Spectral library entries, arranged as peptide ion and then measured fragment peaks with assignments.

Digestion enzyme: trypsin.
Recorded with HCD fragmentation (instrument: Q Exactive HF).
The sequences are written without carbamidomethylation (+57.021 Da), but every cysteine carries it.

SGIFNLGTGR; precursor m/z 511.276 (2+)
110.072 10 / 120.081 100 immonium F
127.050 8 b2-H2O / 129.066 8
129.102 24 / 130.086 8
136.075 36 / 143.117 6
145.061 6 b2 / 147.112 6
159.091 7 / 175.119 31 y1
201.122 8 / 202.082 18
229.118 7 / 237.123 6
258.144 26 b3 / 262.117 9 int(FN)
333.186 10 y3 / 360.198 9
390.208 62 y4 / 473.282 30
503.295 36 y5 / 586.363 20
617.333 60 y6 / 701.393 24
764.403 74 y7
Reliability: near certain

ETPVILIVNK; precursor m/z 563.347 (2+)
101.071 11 / 120.081 59
129.102 71 y1-H2O / 133.086 57
136.075 19 / 140.070 31
147.112 30 y1 / 158.080 10
167.081 9 / 169.133 100
175.119 15 / 185.092 37
189.086 12 / 197.128 82
201.124 9 / 203.102 11 a2
213.085 17 b2-H2O / 217.081 16
227.175 13 / 242.150 10
261.155 18 y2 / 264.135 10
310.211 18 int(PVI) / 360.222 19 y3
409.211 10 b4-H2O / 423.293 19 int(PVIL)
448.302 41 y8 2+ / 473.308 18 y4
536.380 11 int(PVILI) / 565.278 78
586.390 32 y5 / 699.479 68 y6
700.471 18 / 895.596 32 y8
Reliability: near certain

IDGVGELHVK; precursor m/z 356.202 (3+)
101.060 4 / 110.072 17 immonium H
114.092 4 / 120.081 15
129.102 50 y1-H2O / 130.086 11 y1-NH3
136.075 12 / 143.118 3
145.061 3 / 147.113 11 y1
157.097 7 / 161.096 15
173.056 11 / 175.119 4
176.119 8 / 177.091 14
183.113 8 / 185.165 4
187.072 3 / 199.181 3
200.139 4 / 201.123 13 a2
210.149 7 / 215.140 3
224.992 7 / 226.004 4
226.118 8 / 229.118 2 b2
237.135 4 / 244.129 3
246.181 7 y2 / 249.185 78
251.150 2 / 267.002 2
268.978 8 / 285.010 100
287.007 17 / 299.062 4
303.020 4 / 337.055 2
339.039 3 / 371.241 3
373.082 4 / 374.079 2
383.238 3 y3 / 409.219 8
437.211 14 int(GELH) / 438.220 3
484.323 3 / 496.323 9 y4
508.290 9 / 536.284 15
682.387 59 y6 / 684.385 4
Reliability: near certain

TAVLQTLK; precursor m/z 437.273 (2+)
101.071 23 immonium Q / 102.055 5
110.071 9 / 120.081 16
127.087 10 / 129.102 31 y1-H2O
130.086 13 y1-NH3 / 136.076 11
141.066 9 / 143.118 25
145.097 100 a2 / 147.113 25 y1
155.081 6 b2-H2O / 159.076 15
159.092 6 / 169.134 7
171.113 11 / 173.092 60 b2
173.128 6 / 175.119 16
185.164 13 / 187.071 10
187.144 9 / 197.128 8
199.180 83 / 201.123 8
204.134 11 / 213.160 6
215.140 7 / 217.136 8
221.128 12 / 225.122 5
227.175 15 / 242.150 12
260.196 11 y2 / 272.159 9 b3
275.171 19 / 276.166 10
325.186 6 int(LQT-H2O) / 341.218 7 int(VLQ)
343.198 7 int(LQT) / 353.184 7
361.243 12 y3 / 371.191 8
386.202 8 / 403.231 8
442.273 5 / 448.215 6
471.293 6 y4-H2O / 472.282 8
489.303 13 y4 / 516.313 13
575.339 11 / 602.386 41 y5
627.347 11 / 628.342 15
629.372 5 / 645.356 53
647.373 6 / 673.394 7
688.422 10 / 701.453 48 y6
758.440 13 / 772.500 7 y7
Reliability: near certain

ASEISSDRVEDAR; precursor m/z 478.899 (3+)
102.055 18 immonium E / 110.072 10
113.071 6 / 115.087 24
120.081 4 / 129.066 4
129.102 9 / 130.086 4
131.081 17 a2 / 136.076 5
141.066 11 b2-H2O / 143.081 29
147.112 7 / 159.076 15 b2
169.097 8 / 175.119 11 y1
189.087 8 int(SE-CO) / 197.128 8
199.071 7 int(SE-H2O) / 214.118 26
215.138 7 / 217.082 8 int(SE)
223.155 6 / 240.134 4
242.113 4 / 246.156 100 y2
251.150 7 / 257.160 5
270.108 16 b3-H2O / 285.156 10
288.119 6 b3 / 328.198 5
329.181 3 / 346.208 3
356.192 5 / 373.200 9 y6 2+
416.261 3 / 459.290 5
469.266 4 / 472.286 6
474.230 8 y8 2+ / 480.743 10
500.245 3 int(DRVE) / 517.747 43 y9 2+
530.329 11 / 574.288 36 y10 2+
601.366 14 / 602.330 6
612.266 3 / 629.804 6 y11-H2O 2+
638.809 23 y11 2+ / 672.402 21
673.414 5 / 682.325 17 y12 2+
691.300 3 / 696.238 4
710.333 7 / 731.364 9
743.440 12 / 789.335 16
814.482 8 / 902.419 12
1031.465 10 / 1118.490 6
Reliability: near certain